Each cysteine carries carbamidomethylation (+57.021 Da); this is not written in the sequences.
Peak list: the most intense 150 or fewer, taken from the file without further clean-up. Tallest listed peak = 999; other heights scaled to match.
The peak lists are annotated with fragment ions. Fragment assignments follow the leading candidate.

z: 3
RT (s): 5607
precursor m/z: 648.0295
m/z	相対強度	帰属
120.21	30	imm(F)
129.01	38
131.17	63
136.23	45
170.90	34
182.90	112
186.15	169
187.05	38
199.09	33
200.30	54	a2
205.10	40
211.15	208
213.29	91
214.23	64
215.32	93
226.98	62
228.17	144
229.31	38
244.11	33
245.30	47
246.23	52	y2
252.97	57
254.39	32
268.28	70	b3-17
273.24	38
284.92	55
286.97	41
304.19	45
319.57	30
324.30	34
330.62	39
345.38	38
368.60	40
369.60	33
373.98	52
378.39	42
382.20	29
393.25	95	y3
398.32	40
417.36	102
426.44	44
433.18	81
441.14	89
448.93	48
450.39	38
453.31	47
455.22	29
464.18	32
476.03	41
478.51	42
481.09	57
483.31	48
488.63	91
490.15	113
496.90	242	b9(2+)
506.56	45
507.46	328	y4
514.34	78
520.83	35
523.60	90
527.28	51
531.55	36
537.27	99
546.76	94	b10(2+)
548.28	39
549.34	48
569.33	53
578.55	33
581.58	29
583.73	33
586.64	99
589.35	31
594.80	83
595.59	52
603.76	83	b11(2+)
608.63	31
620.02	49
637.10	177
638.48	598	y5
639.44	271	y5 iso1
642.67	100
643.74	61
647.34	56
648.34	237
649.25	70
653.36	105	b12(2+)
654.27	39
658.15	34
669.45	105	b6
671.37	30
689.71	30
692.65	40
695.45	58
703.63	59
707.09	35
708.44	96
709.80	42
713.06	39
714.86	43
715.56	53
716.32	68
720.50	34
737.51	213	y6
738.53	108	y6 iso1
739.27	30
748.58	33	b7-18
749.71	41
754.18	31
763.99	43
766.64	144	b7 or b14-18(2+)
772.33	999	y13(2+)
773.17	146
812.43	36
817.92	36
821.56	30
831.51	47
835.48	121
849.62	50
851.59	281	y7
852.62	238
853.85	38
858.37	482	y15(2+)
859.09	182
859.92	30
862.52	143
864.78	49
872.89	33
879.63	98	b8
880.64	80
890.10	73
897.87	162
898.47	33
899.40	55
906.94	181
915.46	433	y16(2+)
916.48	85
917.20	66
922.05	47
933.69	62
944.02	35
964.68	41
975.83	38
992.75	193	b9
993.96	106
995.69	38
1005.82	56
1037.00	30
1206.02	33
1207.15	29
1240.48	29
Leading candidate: LNGDIRPIIVNVMNFAR
Conf.: 99%
Not ruled out: none close
Molecular formula: C86H144N26O23S; Calculated monoisotopic mass: 1941.0618 Da; Intensity explained: 39%; Cleavages seen: 12 of 16; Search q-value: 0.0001; Neutral mass: 1941.067 Da

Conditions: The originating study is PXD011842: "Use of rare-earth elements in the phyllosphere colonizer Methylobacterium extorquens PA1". The sample is from Methylorubrum extorquens PA1. The sample: strain: PA1; material: bacterial cells. Peptides were produced with trypsin as the protease. Fragmentation was carried out by HCD, with Orbitrap Fusion as the instrument. MS2 resolution: low (0.5 m/z tolerance).